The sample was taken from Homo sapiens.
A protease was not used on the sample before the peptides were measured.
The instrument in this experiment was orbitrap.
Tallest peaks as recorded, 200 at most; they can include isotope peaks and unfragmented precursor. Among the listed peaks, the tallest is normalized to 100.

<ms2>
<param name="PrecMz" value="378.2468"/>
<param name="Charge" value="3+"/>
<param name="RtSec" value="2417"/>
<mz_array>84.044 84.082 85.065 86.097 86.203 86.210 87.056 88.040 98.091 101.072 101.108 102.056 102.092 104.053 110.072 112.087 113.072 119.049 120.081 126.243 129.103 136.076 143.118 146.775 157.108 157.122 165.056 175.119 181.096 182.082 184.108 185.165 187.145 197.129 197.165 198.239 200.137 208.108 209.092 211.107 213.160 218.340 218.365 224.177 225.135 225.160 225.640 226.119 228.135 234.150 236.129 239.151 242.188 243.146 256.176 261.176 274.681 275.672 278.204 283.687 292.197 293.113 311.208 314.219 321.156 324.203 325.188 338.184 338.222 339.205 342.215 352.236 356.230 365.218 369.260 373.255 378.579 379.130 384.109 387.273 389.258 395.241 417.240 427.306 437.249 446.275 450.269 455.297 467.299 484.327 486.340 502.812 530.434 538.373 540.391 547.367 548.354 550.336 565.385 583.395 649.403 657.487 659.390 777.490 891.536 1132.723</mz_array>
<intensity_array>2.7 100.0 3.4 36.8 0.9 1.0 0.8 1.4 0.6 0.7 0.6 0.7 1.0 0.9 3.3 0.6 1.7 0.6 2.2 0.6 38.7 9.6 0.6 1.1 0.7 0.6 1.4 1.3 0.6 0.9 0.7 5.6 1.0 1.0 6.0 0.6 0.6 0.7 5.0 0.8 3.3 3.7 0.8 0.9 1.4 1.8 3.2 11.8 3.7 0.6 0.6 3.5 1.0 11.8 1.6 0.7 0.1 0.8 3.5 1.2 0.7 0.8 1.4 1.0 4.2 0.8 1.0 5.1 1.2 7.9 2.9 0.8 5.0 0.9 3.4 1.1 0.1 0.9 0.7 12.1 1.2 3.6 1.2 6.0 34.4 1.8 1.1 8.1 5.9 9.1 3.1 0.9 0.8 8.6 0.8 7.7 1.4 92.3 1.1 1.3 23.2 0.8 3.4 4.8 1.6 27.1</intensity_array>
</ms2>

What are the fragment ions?
182.082 y1, 338.184 y2, 437.249 y3, 550.336 y4, 275.672 y4^2, 649.403 y5, 777.490 y6, 389.258 y6^2, 891.536 y7, 446.275 y7^2, 502.812 y8^2, 242.188 b2, 356.230 b3, 484.327 b4, 583.395 b5, 292.197 b5^2, 321.156 y2-17, 224.177 b2-18, 225.160 b2-17, 338.222 b3-18, 339.205 b3-17, 467.299 b4-17, 234.150 b4-17^2, 565.385 b5-18, 283.687 b5-17^2, 101.108 a1, 1132.723 precursor, 185.165 internal-VL-28, 213.160 internal-VL, 228.135 internal-IN, 243.146 internal-NK, 256.176 internal-VR, 342.215 internal-NKV, 369.260 internal-LVR, 455.297 internal-INKV, 84.082 imm(K-17), 86.097 imm(L/I), 87.056 imm(N), 112.087 imm(R-17), 136.076 imm(Y)

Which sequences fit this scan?
KINKVLVRY
Estimated confidence: very strong, 99%

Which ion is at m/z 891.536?
mz=891.536; ion=y7; description=the last 7 residues (NKVLVRY), charge 1+

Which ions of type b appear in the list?
b2, b3, b4 and b5.

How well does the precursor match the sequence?
m/z calculated: 378.2449. Resulting error: +5.1 ppm.

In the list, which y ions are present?
y1, y2, y3, y4, y5, y6, y7 and y8.